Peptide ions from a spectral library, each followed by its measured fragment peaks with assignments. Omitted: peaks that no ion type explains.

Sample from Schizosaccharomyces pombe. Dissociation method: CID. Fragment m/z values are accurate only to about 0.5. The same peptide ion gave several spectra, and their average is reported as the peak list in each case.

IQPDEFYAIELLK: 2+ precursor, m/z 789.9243
502.4 2 "y4"
669.5 32 "y11^2+"
849.5 3 "y7"
964.4 1 "b8"
996.7 3 "y8"
1077.4 2 "b9"
1125.7 2 "y9"
1337.6 100 "y11"
1338.6 25 "y11 isotope"
Probability: 0.99